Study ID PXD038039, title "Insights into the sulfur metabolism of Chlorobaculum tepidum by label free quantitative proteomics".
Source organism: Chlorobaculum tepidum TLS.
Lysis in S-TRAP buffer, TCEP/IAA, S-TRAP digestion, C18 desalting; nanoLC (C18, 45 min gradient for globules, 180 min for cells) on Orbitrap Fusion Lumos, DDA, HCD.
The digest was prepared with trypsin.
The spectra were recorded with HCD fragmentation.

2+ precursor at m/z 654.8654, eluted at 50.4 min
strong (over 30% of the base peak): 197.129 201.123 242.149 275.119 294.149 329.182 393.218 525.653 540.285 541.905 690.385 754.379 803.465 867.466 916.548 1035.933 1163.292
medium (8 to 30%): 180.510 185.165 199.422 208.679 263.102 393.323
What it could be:
1. SLQLLVDFVM(+15.99)K: confident
Modifications: oxidation on M10 | Elemental formula: C60H101N13O17S | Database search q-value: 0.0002 | From protein: Polyprenyl synthetase (CT1206, Q8KD49) | Species: Chlorobaculum tepidum | Neutral mass: 1307.716 Da | Residues whose order the peaks leave open: S1-L2, V6-D7, M10-K11
Ions assigned: {"b(2)": 201.123, "internal LQ": 242.149, "internal DF": 263.102, "y(2)": 294.149, "b(3)": 329.182, "y(3)": 393.218, "y(4)": 540.285, "y(6)-CH4SO": 690.385, "y(6)": 754.379, "y(7)-CH4SO": 803.465, "y(7)": 867.466, "y(8)-CH4SO": 916.548}